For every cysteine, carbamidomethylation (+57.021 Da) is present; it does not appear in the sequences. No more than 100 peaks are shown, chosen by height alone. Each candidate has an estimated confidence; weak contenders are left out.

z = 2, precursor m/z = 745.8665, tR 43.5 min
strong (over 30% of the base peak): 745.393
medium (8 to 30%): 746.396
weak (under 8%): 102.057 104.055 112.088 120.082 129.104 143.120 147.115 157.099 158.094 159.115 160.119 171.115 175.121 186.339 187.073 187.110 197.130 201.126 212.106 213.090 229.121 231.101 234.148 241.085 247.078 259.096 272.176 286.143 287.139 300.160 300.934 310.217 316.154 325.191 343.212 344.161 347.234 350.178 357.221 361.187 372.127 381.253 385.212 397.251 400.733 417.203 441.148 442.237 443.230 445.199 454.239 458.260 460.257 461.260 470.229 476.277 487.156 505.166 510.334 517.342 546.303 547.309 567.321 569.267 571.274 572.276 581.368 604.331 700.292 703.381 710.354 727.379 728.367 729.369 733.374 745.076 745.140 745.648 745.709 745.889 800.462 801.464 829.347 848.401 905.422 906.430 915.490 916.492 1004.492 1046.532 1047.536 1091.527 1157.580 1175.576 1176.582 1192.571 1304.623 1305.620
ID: SVEEMDPNIEISK, secure
Precursor mass error: +14.4 ppm; Intensity explained: 18%; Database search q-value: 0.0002; Source protein: Sugar-phosphatase (yidA, A0AAW9JZ61); Species: Carnobacterium maltaromaticum; Precursor neutral mass: 1489.718 Da
Peaks accounted for:
159.115	a2
800.462	y7
187.110	b2
915.490	y8
1046.532	y9
801.464	y7 M+1
316.154	b3
476.277	y4
445.199	b4
234.148	y2
1304.623	y11
1175.576	y10
400.733	y7++
102.057	Imm-E
916.492	y8 M+1
1047.536	y9 M+1
1305.620	y11 M+1
347.234	y3
454.239	internal PNIE
129.104	y1-H2O
147.115	y1
1176.582	y10 M+1
104.055	Imm-M
567.321	internal PNIEI
505.166	internal EEMD
325.191	internal PNI
160.119	a2 M+1
417.203	a4
Further peaks fit a co-eluting peptide: GLETSVGDEGGFAPR, charge 2, m/z 746.36; its peaks: b2 171.115, y1 175.121, y2 272.176, b3 300.160, y3 343.212, y5 547.309, y6 604.331, y7 733.374, y8 848.401, y9 905.422, y10 1004.492, y11 1091.527, y12 1192.571

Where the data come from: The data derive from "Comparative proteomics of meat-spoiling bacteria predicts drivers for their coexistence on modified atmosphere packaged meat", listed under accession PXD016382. Sample details: material: bacterial cells; medium: meat simulation medium; time: exponential growth phase. Digestion was done with trypsin. Instrument: Q Exactive HF-X, HCD.